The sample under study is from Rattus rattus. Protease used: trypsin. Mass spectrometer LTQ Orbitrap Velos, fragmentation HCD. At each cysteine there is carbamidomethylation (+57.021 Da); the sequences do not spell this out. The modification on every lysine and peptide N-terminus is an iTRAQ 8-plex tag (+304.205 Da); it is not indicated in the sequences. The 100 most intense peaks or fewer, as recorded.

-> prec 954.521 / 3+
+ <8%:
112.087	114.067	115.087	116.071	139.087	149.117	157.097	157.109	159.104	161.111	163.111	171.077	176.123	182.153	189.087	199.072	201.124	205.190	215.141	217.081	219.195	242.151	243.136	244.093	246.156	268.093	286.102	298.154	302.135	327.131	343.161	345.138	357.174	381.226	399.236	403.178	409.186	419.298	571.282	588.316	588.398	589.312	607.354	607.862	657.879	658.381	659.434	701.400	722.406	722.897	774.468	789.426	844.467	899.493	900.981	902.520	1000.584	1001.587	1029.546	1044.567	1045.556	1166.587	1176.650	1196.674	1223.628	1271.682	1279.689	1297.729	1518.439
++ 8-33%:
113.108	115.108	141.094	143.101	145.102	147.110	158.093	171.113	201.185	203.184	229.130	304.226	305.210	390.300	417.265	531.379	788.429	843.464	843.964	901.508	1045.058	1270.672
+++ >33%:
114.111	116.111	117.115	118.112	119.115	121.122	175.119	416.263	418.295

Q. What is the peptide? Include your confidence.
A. ILGADTSVDLEETGRVLSIGDGIAR - near certain, 99%

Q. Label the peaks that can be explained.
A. immonium R-17 at 112.087; reporter ion at 113.108; reporter ion at 114.111; reporter ion at 115.108; reporter ion at 116.111; reporter ion at 117.115; reporter ion at 118.112; reporter ion at 119.115; reporter ion at 121.122; y1-18 at 157.109; y1-17 at 158.093; int TS-18 at 171.077; int LG at 171.113; y1 at 175.119; y1 isotope at 176.123; int TS at 189.087; int DT-18 at 199.072; int LS at 201.124; int LE-28 at 215.141; int DT at 217.081; y2-17 at 229.130; int LGA at 242.151; int LE at 243.136; int GAD at 244.093; y2 at 246.156; int SVD at 302.135; tag ion at 305.210; int IGDG at 343.161; int GADT at 345.138; int LGAD at 357.174; a1 at 390.300; y4-17 at 399.236; int DTSV at 403.178; y4 at 416.263; y4 isotope at 417.265; b1 at 418.295; b1 isotope at 419.298; b2 at 531.379; y6-17 at 571.282; y6 at 588.316; b3 at 588.398; y6 isotope at 589.312; y12^2 at 607.354; y12^2 isotope at 607.862; y13^2 at 657.879; y13^2 isotope at 658.381; b4 at 659.434; y7 at 701.400; y14^2 at 722.406; y14^2 isotope at 722.897; b5 at 774.468; y8 at 788.429; y8 isotope at 789.426; y16^2 at 843.464; y16^2 isotope at 843.964; y16^2 2nd isotope at 844.467; y17^2 at 900.981; y9 at 901.508; y9 isotope at 902.520; y10 at 1000.584; y10 isotope at 1001.587; y20^2 at 1044.567; y20^2 isotope at 1045.058; y20^2 2nd isotope at 1045.556; b9 at 1176.650; y12-17 at 1196.674; b21^2 at 1223.628; y13-17 at 1297.729

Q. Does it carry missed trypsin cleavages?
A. Cleavage was missed after R15, for a total of 1.

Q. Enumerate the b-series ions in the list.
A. b1, b2, b3, b4, b5, b9 and b21.

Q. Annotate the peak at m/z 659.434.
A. At m/z 659.434 the ion is b4, which denotes the first 4 residues (ILGA), charge 1+.